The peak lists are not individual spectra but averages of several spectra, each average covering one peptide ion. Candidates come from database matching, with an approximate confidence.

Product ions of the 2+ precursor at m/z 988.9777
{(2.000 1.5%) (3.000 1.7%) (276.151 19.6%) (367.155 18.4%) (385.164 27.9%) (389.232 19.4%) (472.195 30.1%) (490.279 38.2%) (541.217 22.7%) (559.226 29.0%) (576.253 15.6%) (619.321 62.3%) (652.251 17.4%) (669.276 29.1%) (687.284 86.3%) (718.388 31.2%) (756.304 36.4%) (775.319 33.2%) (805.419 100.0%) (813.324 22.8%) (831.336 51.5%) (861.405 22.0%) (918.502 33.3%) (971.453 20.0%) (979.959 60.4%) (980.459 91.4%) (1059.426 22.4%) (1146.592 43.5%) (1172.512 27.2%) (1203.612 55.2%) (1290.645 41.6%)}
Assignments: 805.42 = y7, 980.46 = precursor-NH3^2+, 687.28 = b7, 619.32 = y5, 979.96 = precursor-H2O^2+, 1203.61 = y11, 831.34 = b9, 1146.59 = y10, 1290.65 = y12, 490.28 = y4, 756.30 = b8-H2O, 918.50 = y8, 718.39 = y6, 472.20 = b5, 669.28 = b7-H2O, 559.23 = b6, 385.16 = b4, 1172.51 = b12, 813.32 = b9-H2O, 541.22 = b6-H2O, 1059.43 = b11, 861.41 = y16^2+, 276.15 = y2, 389.23 = y3, 367.16 = b4-H2O
Best match: GPTESSQSGPMLSVETIEK (firm)
Calculated mass: 1975.9408 Da
Share of listed intensity explained: 92%
Backbone bonds with an ion: 14 of 18
Order not shown by the fragments: G1-T3, P10-M11, E18-K19

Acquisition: Taxonomy: Zea mays. Precursors were fragmented using CID.